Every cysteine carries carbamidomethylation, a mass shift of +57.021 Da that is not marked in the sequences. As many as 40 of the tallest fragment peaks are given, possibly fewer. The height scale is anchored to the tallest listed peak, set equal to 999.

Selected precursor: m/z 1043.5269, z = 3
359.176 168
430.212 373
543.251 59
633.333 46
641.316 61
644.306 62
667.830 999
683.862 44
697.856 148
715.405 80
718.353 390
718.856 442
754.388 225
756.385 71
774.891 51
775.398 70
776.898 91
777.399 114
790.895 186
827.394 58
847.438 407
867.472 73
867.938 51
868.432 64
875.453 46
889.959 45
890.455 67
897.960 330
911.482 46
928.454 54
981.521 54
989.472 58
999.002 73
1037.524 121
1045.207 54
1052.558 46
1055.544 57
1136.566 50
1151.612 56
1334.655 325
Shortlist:
#1 MNIAPNILNAVNEWLTPTFDQETQAAVK	near certain, 99%
PTMs: none
Calculated mass: 3127.5648 Da
Error: -1.9 ppm
Intensity explained: 63%
Observed mass: 3127.559 Da
Peak identities:
359.176  b3
430.212  b4
543.251  internal NEWL
641.316  b6
667.830  y12(2+)
718.353  y13(2+)
718.856  y13(2+) M+1
754.388  b7
774.891  y14(2+)
775.398  y14(2+) M+1
867.472  b8
867.938  y15(2+)
981.521  b9
989.472  y9
1037.524  precursor-H2O(3+)
1052.558  b10
1136.566  y10
1151.612  b11
1334.655  y12

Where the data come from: The origin of the sample is Flavobacterium sp. F52. Conditions of this sample: strain: DSM2064 (UW101); material: whole cells; medium: minimal A medium with glucose. The digest was prepared with trypsin. The spectra were recorded on Orbitrap Fusion.